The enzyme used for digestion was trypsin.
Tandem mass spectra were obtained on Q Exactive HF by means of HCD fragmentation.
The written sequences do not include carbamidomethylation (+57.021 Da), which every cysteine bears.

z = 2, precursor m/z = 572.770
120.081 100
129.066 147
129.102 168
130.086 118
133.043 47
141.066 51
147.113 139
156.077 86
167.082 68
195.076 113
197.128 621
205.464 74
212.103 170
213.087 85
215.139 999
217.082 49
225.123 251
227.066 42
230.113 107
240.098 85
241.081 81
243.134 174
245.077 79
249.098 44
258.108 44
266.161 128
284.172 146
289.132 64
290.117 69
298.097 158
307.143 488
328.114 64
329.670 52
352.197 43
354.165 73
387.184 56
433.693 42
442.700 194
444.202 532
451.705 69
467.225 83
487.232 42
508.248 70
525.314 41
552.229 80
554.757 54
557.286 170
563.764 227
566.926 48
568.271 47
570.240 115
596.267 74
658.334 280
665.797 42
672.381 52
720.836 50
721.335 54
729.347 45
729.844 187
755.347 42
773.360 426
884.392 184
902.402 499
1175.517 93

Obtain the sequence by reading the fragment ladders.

The neutral mass of the precursor (m/z 572.770, 2+) is 1143.525 Da.

y series from the C-terminal end, starting value H2O + H+ (19.018):
y1 147.113: +128.095 = K
y2 307.143: +160.030 = C(+57.02)
y3 444.202: +137.059 = H
y4 557.286: +113.084 = L/I
y5 658.334: +101.048 = T
y6 773.360: +115.026 = D
y7 902.402: +129.042 = E
Gap between the last y ion and the whole peptide (MH+): 242.13 = a gap, perhaps E + L/I, or K + N

Combined: <242.13>EDTLHCK. These steps give only the mass of each gap. L is written for L/I.

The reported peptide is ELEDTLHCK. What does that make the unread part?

The gap of 242.13 is EL, calculated 242.127.
The peptide's calculated mass is 1143.523 Da.

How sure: 99%
Fragment matches: 129.102 (y1-H2O) | 130.086 (y1-NH3) | 133.043 (C(cam) immonium) | 147.113 (y1) | 215.139 (a2) | 217.082 (DT internal) | 225.123 (b2-H2O) | 227.066 (ED-H2O internal) | 243.134 (b2) | 245.077 (ED internal) | 289.132 (y2-H2O) | 290.117 (y2-NH3) | 298.097 (HC internal) | 307.143 (y2) | 329.670 (y5^2) | 352.197 (TLH internal) | 354.165 (b3-H2O) | 387.184 (y6^2) | 442.700 (y7-H2O^2) | 444.202 (y3) | 451.705 (y7^2) | 467.225 (DTLH internal) | 508.248 (y8^2) | 557.286 (y4) | 563.764 (precursor-H2O^2) | 570.240 (b5-H2O) | 658.334 (y5) | 755.347 (y6-H2O) | 773.360 (y6) | 884.392 (y7-H2O) | 902.402 (y7)